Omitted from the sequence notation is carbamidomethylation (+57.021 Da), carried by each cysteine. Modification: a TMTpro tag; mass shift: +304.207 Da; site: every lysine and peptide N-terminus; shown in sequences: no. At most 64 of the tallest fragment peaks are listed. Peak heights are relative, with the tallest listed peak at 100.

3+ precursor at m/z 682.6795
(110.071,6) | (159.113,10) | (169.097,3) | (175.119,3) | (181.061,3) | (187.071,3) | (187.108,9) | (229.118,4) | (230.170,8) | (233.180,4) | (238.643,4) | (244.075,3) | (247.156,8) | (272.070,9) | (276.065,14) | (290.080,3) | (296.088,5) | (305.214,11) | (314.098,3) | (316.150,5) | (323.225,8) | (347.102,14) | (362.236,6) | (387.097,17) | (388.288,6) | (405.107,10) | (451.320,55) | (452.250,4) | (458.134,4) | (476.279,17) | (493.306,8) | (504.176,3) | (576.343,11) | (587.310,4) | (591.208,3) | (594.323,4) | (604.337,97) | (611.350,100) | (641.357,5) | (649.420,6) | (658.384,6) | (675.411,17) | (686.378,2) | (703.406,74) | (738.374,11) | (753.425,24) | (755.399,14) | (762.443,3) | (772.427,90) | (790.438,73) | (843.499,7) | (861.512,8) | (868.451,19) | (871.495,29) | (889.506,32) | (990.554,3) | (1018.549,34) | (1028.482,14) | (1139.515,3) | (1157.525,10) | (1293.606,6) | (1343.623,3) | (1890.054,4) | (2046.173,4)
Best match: GNQVSVECDAACK
Confidence in the match: 99%
Close rivals: none
Mods: only the fixed ones; Elemental formula: C71[13C]14H142N20[15N]4O29S2; Calculated mass: 2045.0167 Da; Mass error: -0.0 ppm; Matched intensity: 86%; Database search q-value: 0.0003; Measured neutral mass: 2045.017 Da; Order not shown by the fragments: none
Fragment assignments:
(110.071,6) ? | (159.113,10) int VS-28 | (169.097,3) int VS-18 | (175.119,3) ? | (181.061,3) ? | (187.071,3) int DA | (187.108,9) int VS | (229.118,4) int VE | (230.170,8) ? | (233.180,4) ? | (238.643,4) ? | (244.075,3) ? | (247.156,8) ? | (272.070,9) int EC-18 | (276.065,14) int CD | (290.080,3) int EC | (296.088,5) ? | (305.214,11) cleaved tag | (314.098,3) ? | (316.150,5) int SVE | (323.225,8) ? | (347.102,14) int CDA | (362.236,6) b1 | (387.097,17) int ECD-18 | (388.288,6) ? | (405.107,10) int ECD | (451.320,55) y1 | (452.250,4) ? | (458.134,4) ? | (476.279,17) b2 | (493.306,8) ? | (504.176,3) int VECD | (576.343,11) a3 | (587.310,4) b3-17 | (591.208,3) ? | (594.323,4) y2-17 | (604.337,97) b3 | (611.350,100) y2 | (641.357,5) ? | (649.420,6) ? | (658.384,6) ? | (675.411,17) a4 | (686.378,2) b4-17 | (703.406,74) b4 | (738.374,11) ? | (753.425,24) y4 | (755.399,14) ? | (762.443,3) a5 | (772.427,90) b5-18 | (790.438,73) b5 | (843.499,7) ? | (861.512,8) a6 | (868.451,19) y5 | (871.495,29) b6-18 | (889.506,32) b6 | (990.554,3) a7 | (1018.549,34) b7 | (1028.482,14) y6 | (1139.515,3) y7-18 | (1157.525,10) y7 | (1293.606,6) b9 | (1343.623,3) y9 | (1890.054,4) ? | (2046.173,4) ?

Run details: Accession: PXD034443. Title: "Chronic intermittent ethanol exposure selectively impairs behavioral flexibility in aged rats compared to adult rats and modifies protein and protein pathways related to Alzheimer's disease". The sample was prepared from Rattus norvegicus. The sample: material: hippocampus; time: young adult (8 weeks old at start); tmt mix: ethanol gavage and water gavage rats; fraction: 18. Digestion was done with trypsin. The mass spectrometer used for acquisition was Q Exactive HF.